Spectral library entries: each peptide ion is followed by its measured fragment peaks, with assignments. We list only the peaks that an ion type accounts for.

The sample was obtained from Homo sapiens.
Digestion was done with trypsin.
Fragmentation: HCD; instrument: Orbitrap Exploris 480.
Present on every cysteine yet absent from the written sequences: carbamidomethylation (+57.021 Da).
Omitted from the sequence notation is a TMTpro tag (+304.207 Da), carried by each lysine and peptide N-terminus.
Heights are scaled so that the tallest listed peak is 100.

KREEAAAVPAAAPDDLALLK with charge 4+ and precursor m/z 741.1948
141.102  6 int PA-CO; 169.097  13 int PA; 213.087  11 int PD; 240.134  17 int PAA; 305.214  20 whole tag; 311.171  7 int PAAA; 328.114  69 int PDD; 399.151  10 int APDD;
441.198  7 int PDDL; 451.320  69 y1; 488.632  14 b8+++; 512.235  6 int PDDLA; 520.984  8 b9+++; 544.663  28 b10+++; 564.404  52 y2; 568.341  18 b11+++;
592.020  6 b12+++; 624.371  8 b13+++; 647.393  9 b6++; 677.488  27 y3; 682.911  44 b7++; 732.445  100 b8++; 748.526  13 y4; 780.971  10 b9++;
816.490  42 b10++; 852.008  51 b11++; 887.527  51 b12++; 1051.080  13 b15++; 1435.888  6 a8; 1463.883  13 b8
Estimated confidence: 0.99